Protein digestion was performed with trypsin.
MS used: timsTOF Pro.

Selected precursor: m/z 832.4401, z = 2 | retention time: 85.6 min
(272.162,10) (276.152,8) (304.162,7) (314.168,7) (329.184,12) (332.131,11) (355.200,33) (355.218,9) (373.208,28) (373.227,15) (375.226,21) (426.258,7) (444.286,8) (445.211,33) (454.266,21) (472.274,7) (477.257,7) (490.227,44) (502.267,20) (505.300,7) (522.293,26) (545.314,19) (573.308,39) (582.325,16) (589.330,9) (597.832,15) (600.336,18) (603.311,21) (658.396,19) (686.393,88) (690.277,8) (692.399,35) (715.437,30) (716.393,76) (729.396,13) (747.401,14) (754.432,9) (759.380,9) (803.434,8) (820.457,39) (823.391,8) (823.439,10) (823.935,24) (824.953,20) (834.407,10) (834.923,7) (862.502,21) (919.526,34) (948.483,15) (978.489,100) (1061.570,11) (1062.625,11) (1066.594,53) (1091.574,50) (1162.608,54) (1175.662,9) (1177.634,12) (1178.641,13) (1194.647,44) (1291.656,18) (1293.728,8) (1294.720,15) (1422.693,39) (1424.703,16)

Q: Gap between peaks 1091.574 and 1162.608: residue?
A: The peaks are 71.034 apart, matching alanine (A) with residue mass 71.037.

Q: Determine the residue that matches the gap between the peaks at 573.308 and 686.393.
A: Peak-to-peak difference 113.085; matches leucine or isoleucine (L/I), residue mass 113.084.

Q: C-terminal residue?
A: Arginine (R)

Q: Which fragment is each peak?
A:
304.16,y2
490.23,y4
603.31,y5
716.39,y6
978.49,y8
1091.57,y9
1162.61,y10
1291.66,y11
1422.69,y12
373.23,b3
502.27,b4
573.31,b5
686.39,b6
948.48,b8
1061.57,b9
759.38,y13-H2O^2+
355.22,b3-H2O
545.31,a5
658.40,a6
823.44,p-H2O^2+
823.94,p-NH3^2+
332.13,int. MEA
445.21,int. IMEA

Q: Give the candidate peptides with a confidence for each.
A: KIMEAIFDLLGEER [99%]